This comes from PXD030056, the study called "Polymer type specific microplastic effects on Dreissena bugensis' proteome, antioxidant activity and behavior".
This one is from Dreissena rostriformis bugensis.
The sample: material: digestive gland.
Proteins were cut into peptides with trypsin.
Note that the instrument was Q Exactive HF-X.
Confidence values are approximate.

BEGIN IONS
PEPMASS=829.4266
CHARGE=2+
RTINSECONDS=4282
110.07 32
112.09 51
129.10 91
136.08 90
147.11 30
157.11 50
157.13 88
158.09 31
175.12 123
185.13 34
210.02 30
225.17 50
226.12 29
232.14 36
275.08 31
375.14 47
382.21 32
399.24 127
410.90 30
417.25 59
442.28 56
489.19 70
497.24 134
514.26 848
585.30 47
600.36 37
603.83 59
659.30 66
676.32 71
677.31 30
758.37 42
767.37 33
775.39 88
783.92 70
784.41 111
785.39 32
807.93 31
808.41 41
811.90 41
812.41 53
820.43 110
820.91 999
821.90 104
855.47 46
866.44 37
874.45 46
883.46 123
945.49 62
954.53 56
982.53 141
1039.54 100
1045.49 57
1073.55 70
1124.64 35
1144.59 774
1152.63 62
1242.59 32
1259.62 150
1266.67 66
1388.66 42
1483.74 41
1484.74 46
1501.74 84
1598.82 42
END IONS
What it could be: {"RLEDAGAAVVGLNC[Carbamidomethyl]GR": "99%"}
Molecular formula: C67H116N24O23S
Calculated monoisotopic mass: 1656.8366 Da
Cleavages seen: 14 of 15
From protein: Hcy-binding domain-containing protein (DPMN_160246, A0A9D4INK9)
Position in protein: 199-214
Neutral mass: 1656.839 Da
Order not fixed by the main ion series: G6-A7
Ions assigned:
ion	m/z
y1	175.12
y2	232.14
y6	676.32
y7	775.39
y8	874.45
y9	945.49
y11	1073.55
y12	1144.59
y13	1259.62
y14	1388.66
y15	1501.74
b3	399.24
b4	514.26
b5	585.30
b9	883.46
b10	982.53
b11	1039.54
b12	1152.63
b13	1266.67
b15	1483.74
y1-H2O	157.11
y1-NH3	158.09
y3-NH3	375.14
y4-NH3	489.19
y6-NH3	659.30
y7-NH3	758.37
y13-NH3	1242.59
b3-NH3	382.21
b4-NH3	497.24
b8-NH3	767.37
b9-NH3	866.44
a9	855.47
a10	954.53
a12	1124.64
precursor-H2O++	820.43
precursor-NH3++	820.91
internal NC[Carbamidomethyl]	275.08
imm. R-NH3	112.09
b15 isotope	1484.74